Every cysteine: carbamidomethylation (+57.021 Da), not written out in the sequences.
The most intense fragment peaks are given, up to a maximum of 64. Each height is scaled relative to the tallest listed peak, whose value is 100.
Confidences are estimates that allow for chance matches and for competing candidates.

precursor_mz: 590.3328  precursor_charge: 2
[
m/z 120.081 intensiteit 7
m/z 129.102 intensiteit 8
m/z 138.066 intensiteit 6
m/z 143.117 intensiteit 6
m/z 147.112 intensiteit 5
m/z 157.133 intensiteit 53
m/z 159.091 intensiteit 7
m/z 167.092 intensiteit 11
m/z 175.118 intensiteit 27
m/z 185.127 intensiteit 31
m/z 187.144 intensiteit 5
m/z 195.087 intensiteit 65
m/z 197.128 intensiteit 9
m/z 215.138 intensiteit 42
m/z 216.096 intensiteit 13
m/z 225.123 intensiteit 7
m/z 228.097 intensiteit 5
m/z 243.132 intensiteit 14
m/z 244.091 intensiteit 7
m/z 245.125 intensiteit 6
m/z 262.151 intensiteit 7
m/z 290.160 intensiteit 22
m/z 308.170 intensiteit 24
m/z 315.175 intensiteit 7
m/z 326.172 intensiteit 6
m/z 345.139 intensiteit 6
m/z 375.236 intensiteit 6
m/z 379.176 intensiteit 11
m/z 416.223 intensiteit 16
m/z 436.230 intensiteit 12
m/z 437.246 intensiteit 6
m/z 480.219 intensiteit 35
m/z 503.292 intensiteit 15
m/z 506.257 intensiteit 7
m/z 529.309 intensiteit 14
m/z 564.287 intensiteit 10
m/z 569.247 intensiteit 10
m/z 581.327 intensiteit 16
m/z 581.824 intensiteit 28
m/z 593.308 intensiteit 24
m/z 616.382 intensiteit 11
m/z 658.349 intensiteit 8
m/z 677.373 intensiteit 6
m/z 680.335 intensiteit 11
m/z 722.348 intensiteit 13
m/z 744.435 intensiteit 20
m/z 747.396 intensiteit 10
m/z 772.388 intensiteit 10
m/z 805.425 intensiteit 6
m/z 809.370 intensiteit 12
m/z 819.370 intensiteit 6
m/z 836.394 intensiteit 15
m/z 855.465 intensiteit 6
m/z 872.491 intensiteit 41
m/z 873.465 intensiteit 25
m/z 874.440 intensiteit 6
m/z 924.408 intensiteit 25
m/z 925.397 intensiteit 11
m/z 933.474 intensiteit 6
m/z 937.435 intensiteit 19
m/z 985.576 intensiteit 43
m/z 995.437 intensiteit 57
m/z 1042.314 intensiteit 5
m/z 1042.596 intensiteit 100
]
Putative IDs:
  HGLQQIQLSR - near certain, 99%
PTMs: none; Molecular formula: C50H86N18O15; Theoretical neutral mass: 1178.6520 Da; Mass error: -0.8 ppm; Matched intensity: 45%; Bonds covered: 9 of 9; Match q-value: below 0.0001; Protein: GATA-type domain-containing protein (lin-66, O62020); Precursor neutral mass: 1178.651 Da
Ions assigned: 167.092 a2, 175.118 y1, 195.087 b2, 245.125 y2-17, 262.151 y2, 290.160 b3-18, 308.170 b3, 375.236 y3, 436.230 b4, 503.292 y4, 564.287 b5, 581.327 precursor-18^2, 581.824 precursor-17^2, 616.382 y5, 677.373 b6, 744.435 y6, 805.425 b7, 855.465 y7-17, 872.491 y7, 985.576 y8, 1042.596 y9

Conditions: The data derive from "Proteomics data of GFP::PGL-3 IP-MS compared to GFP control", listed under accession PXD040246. Sample origin: Caenorhabditis elegans. Experimental condition: material: embryos; treatment: heat stress (26 °C); extract: GFP-Trap immunoprecipitation. Enzyme: trypsin. Which instrument and fragmentation? Orbitrap Exploris 480 and HCD.